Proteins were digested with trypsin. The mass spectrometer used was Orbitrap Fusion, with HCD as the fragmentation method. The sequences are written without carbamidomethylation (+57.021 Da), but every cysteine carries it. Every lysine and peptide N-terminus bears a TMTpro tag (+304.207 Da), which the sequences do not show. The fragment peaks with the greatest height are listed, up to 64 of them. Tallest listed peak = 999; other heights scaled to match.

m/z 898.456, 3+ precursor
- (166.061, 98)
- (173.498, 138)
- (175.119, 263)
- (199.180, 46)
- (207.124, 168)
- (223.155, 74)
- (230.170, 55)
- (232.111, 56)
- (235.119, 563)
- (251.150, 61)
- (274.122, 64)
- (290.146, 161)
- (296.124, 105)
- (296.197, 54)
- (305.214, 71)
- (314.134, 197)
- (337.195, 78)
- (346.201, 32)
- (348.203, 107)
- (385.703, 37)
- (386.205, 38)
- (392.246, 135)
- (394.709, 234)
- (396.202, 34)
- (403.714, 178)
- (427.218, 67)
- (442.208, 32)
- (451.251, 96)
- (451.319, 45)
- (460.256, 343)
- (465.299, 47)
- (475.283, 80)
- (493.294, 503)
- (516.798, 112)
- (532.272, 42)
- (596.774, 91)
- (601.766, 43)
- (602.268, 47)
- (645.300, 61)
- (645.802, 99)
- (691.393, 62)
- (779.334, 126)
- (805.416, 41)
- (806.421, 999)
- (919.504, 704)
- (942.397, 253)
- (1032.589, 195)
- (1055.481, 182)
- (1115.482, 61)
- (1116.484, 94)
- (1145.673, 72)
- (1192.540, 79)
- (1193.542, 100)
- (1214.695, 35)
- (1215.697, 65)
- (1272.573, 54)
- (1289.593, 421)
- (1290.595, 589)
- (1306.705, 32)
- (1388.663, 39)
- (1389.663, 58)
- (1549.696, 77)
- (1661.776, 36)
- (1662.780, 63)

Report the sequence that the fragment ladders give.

The precursor appears at m/z 898.456 with charge 3+; its neutral mass is 2692.346 Da.

y ladder, starting at 19.018 for water plus a proton, read from the C-terminus:
y1 175.119: +156.101 = R
y2 290.146: +115.027 = D
y4 532.272: +242.126 = a gap that may be E + L/I (this step gives no order)
y6 779.334: +247.062 = a gap that may be C(+57.02) + S (this step gives no order)
y7 942.397: +163.063 = Y
y8 1055.481: +113.084 = L/I
y9 1192.540: +137.059 = H
y10 1289.593: +97.053 = P
y11 1388.663: +99.070 = V
y13 1661.776: +273.113 = a gap that may be C(+57.02) + L/I, or S + W (this step gives no order)
Between the last y ion and the whole peptide (MH+): 1031.58 = residues not identified by this step

From a start of one proton (1.007), the b ions read from the N-terminal end:
b1 392.246: +391.239 = S with the terminal +304.21
b2 493.294: +101.048 = T
b4 691.393: +198.099 = a gap that may be P + T (this step gives no order)
b5 806.421: +115.028 = D
b6 919.504: +113.083 = L/I
b7 1032.589: +113.085 = L/I
b8 1145.673: +113.084 = L/I

From b 1145.673, y 1388.663 and the neutral mass: 160.02 = C(+57.02)

These steps get as far as ST[gap 198.099]DLLLCVPHLY[gap 247.062][gap 242.126]DR, leaving the gaps open. Any L could be I.

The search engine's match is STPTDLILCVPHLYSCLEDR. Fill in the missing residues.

198.099 = PT (calculated 198.100)
247.062 = SC(+57.02) (calculated 247.063)
242.126 = LE (calculated 242.127)
Total: 2692.353 Da calculated, 2692.346 Da from the precursor.

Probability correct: 0.99
Labelled peaks:
y1+: 175.12
y2+: 290.15
y4+: 532.27
y6+: 779.33
y7+: 942.40
y8+: 1055.48
y9+: 1192.54
y9++: 596.77
y10+: 1289.59
y10++: 645.30
y11+: 1388.66
y13+: 1661.78
b1+: 392.25
b2+: 493.29
b4+: 691.39
b5+: 806.42
b6+: 919.50
b7+: 1032.59
b8+: 1145.67
y10-NH3+: 1272.57
b2-H2O+: 475.28
a2+: 465.30
internal-PH-CO: 207.12
internal-HL-CO: 223.16
internal-PH: 235.12
internal-HL: 251.15
internal-LC: 274.12
internal-PTD-H2O: 296.12
internal-PTD: 314.13
internal-PHL: 348.20
internal-PTDL: 427.22
intact tag: 305.21
y9+ 13C: 1193.54
y10+ 13C: 1290.60
y11+ 13C: 1389.66
y13+ 13C: 1662.78